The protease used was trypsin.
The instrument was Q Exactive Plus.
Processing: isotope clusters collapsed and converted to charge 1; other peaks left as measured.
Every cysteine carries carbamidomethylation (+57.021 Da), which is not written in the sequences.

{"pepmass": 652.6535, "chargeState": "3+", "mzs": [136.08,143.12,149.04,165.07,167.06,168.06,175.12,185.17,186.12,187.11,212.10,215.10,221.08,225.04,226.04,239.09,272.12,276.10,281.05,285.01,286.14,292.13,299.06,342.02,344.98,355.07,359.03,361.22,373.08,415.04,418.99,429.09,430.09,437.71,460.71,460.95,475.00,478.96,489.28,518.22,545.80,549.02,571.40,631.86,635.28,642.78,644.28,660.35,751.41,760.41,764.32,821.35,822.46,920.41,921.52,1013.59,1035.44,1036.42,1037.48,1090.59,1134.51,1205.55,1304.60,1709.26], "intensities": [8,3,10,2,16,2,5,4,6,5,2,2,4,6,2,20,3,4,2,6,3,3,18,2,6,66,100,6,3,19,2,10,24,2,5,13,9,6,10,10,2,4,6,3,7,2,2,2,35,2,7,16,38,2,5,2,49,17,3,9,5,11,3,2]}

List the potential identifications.
ARYEDEGVDVAVYQSVR, probability 0.99

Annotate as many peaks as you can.
1035.44 [b9+], 822.46 [y7+], 751.41 [y6+], 821.35 [b7+], 1205.55 [b11+], 489.28 [y4+], 518.22 [b9++], 136.08 [Y immonium], 635.28 [b5+], 764.32 [b6+], 361.22 [y3+], 460.71 [b8++], 921.52 [y8+], 175.12 [y1+], 1134.51 [b10+], 286.14 [internal-EGV], 1304.60 [b12+], 272.12 [internal-GVD], 920.41 [b8+]

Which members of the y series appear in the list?
y1, y3, y4, y6, y7 and y8.

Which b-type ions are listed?
b5, b6, b7, b8, b9, b10, b11 and b12.

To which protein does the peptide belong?
Glycine--tRNA ligase beta subunit (glyS, Q9I7B8), residues 529 to 545.